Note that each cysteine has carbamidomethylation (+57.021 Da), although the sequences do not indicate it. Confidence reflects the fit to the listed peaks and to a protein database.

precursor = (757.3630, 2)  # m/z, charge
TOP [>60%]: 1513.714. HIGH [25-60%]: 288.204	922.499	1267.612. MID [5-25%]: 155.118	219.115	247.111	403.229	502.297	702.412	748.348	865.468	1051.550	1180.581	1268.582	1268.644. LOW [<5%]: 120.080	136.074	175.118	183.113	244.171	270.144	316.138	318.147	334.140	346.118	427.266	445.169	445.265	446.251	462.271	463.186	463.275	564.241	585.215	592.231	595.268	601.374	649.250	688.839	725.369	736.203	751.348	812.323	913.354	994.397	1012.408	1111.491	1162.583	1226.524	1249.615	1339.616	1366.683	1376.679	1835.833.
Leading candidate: M[Oxidation]VSEEGYTVVDIR
Probability correct: 99%
Could also be: none
Formula: C64H104N16O24S; Monoisotopic mass: 1512.7130 Da; Bonds covered: 12 of 12; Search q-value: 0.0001; Observed mass: 1512.711 Da; Order not fixed by the main ion series: none
Peaks accounted for: y(1) = 175.118, y(2) = 288.204, y(3) = 403.229, y(4) = 502.297, y(5) = 601.374, y(6) = 702.412, y(7) = 865.468, y(8) = 922.499, y(9) = 1051.550, y(10) = 1180.581, y(11) = 1267.612, y(12) = 1366.683, b(2) = 247.111, b(3) = 334.140, b(4) = 463.186, b(5) = 592.231, b(6) = 649.250, b(7) = 812.323, b(8) = 913.354, b(10) = 1111.491, b(11) = 1226.524, b(12) = 1339.616, y(10)-18 = 1162.583, y(11)-18 = 1249.615, b(2)-64 = 183.113, b(3)-64 = 270.144, b(3)-18 = 316.138, b(4)-18 = 445.169, a(2) = 219.115, p-18(2+) = 748.348, p = 1513.714, immonium Y = 136.074

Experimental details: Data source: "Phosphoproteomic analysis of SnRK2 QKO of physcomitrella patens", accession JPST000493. The sample: organism: Physcomitrella patens. Proteins were cut into peptides with trypsin. Source instrument: TripleTOF 5600.